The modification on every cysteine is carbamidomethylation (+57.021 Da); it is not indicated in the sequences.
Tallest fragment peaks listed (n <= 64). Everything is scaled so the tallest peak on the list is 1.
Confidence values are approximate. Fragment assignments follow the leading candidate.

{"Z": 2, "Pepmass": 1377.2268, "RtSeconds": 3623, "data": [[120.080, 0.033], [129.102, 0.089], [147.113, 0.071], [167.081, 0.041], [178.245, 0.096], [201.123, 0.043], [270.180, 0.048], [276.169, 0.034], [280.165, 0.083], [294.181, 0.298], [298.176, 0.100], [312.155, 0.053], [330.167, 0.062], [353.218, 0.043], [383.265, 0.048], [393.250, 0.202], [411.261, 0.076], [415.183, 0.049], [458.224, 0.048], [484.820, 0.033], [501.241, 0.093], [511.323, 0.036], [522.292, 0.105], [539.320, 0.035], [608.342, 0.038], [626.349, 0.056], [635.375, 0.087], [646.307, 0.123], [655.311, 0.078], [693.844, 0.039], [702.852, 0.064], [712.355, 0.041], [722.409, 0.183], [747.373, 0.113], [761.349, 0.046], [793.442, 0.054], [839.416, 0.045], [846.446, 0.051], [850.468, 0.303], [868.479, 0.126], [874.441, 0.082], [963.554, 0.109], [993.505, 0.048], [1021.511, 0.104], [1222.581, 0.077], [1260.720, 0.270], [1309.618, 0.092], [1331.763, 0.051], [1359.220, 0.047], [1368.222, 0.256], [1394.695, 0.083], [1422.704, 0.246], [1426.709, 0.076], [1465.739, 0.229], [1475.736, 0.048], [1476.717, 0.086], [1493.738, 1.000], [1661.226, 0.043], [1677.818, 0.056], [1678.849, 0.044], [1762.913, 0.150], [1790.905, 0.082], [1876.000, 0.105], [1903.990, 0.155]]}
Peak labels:
147.113  y1
294.181  y2
393.250  y3
522.292  y4
635.375  y5
722.409  y6
793.442  y7
850.468  y8
963.554  y9
1260.720  y12
1331.763  y13
501.241  b4
874.441  b7
1021.511  b8
1222.581  b10
1309.618  b11
1422.704  b12
1493.738  b13
747.373  b13^2
1677.818  b15
839.416  b15^2
1790.905  b16
1903.990  b17
129.102  y1-H2O
276.169  y2-H2O
702.852  b12-H2O^2
1475.736  b13-H2O
1476.717  b13-NH3
846.446  a7
1465.739  a13
1762.913  a16
1876.000  a17
1368.222  prec-H2O^2
201.123  SL internal
280.165  PSI-H2O internal
298.176  PSI internal
312.155  SLE-H2O internal
330.167  SLE internal
411.261  PSII internal
539.320  PSIIGA internal
120.080  immonium F
Candidate: (+42.01)-QSSRPYLFSNSLAPSIIGASLEVFK, 85%; alternatively other, 15%
Modified residues: acetylation on the N-terminus; Chemical formula: C126H197N31O38; Monoisotopic mass: 2752.4436 Da; Error: -1.6 ppm; Explained intensity: 80%; Precursor neutral mass: 2752.439 Da; Residues the ladder does not order: Q1-R4, P5-L7, S9-N10, P14-S15

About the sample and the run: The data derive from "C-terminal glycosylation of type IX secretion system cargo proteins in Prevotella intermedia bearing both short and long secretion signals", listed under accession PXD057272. The material is from Prevotella intermedia ATCC 25611 = DSM 20706. Recorded for this sample: strain: ATCC 25611; medium: brain-heart infusion and tryptic soy broth with hemin, vitamin K and cysteine; time: 24 h growth. Digestion enzyme: trypsin. The experiment used Orbitrap Fusion Lumos as its mass spectrometer.